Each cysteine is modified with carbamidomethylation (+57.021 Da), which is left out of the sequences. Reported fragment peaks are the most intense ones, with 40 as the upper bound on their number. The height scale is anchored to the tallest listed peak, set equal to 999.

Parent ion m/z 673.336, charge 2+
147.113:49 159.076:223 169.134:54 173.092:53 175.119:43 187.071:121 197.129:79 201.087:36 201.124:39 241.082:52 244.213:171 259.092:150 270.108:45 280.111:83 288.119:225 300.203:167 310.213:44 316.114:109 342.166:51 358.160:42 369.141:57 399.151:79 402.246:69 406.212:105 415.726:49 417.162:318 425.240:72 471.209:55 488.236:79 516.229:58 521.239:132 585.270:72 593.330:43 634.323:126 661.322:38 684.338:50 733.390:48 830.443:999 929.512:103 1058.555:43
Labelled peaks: 147.113 y1 | 159.076 b2 | 169.134 internal-VP-CO | 187.071 internal-GE | 197.129 internal-VP | 241.082 internal-EE-H2O | 259.092 internal-EE | 270.108 b3-H2O | 288.119 b3 | 310.213 internal-PVI | 316.114 internal-GEE | 358.160 internal-EEV | 399.151 b4-H2O | 406.212 y3 | 415.726 y7^2 | 417.162 b4 | 425.240 internal-EVPV | 488.236 a5 | 516.229 b5 | 521.239 y4 | 585.270 internal-PVIDC | 634.323 y5 | 684.338 internal-PVIDCV | 733.390 y6 | 830.443 y7 | 929.512 y8 | 1058.555 y9
Peptide candidates:
  TGEEVPVIDCVK | 99%
Monoisotopic mass: 1344.6595 Da
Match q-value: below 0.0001
From protein: Large ribosomal subunit protein uL15C (rpl27a-3, Q9BI14)
Species: Entamoeba histolytica
Precursor neutral mass: 1344.657 Da
Order taken from the database: T1-G2, C10-V11

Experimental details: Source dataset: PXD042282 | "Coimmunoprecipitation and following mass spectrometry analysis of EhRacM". The biological material was derived from Entamoeba histolytica HM-1:IMSS. The study asks which proteins bind the Rho small GTPase EhRacM, a negative regulator of macropinocytosis in Entamoeba histolytica. HA-tagged EhRacM and an empty HA vector (mock) were expressed in trophozoites, crosslinked, and immunoprecipitated with anti-HA. Three independent co-IP pairs were analysed by shotgun proteomics. Conditions of this sample: strain: HM-1:IMSS; material: trophozoites; genotype: HA-EhRacM overexpression; treatment: DSP crosslinking; medium: BIS medium; extract: anti-HA co-immunoprecipitation eluate. Protease: trypsin. Tandem mass spectra were obtained on Orbitrap Fusion Lumos.